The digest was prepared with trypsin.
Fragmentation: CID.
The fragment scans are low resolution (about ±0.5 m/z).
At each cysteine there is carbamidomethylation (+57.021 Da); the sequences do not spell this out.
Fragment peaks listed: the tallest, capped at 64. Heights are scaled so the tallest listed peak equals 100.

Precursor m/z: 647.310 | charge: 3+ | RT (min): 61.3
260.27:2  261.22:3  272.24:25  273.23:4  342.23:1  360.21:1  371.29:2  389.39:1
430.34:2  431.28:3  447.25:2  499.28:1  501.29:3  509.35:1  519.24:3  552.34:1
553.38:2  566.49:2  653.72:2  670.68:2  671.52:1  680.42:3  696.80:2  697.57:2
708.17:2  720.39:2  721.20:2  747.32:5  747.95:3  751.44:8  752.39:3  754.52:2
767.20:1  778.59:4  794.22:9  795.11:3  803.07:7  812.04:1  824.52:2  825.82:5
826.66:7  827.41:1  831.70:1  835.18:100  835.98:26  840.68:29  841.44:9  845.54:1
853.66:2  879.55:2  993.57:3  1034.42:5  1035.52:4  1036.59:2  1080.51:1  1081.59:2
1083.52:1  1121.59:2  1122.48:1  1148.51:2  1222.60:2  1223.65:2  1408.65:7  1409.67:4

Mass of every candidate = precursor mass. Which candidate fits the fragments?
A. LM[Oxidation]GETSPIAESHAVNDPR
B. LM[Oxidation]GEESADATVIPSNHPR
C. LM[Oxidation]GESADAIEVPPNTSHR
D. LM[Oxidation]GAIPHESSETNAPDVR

A, namely LM[Oxidation]GETSPIAESHAVNDPR. How many b and y ions does each candidate match? 14 for A, 7 for B, 8 for C and 5 for D.

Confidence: confident, 99%
Interpreted peaks:
ion	m/z
b2+	261.22
y2+	272.24
b4+	447.25
y4+	501.29
y14++	747.32
y15-H2O++	803.07
b16++	835.18
y16++	840.68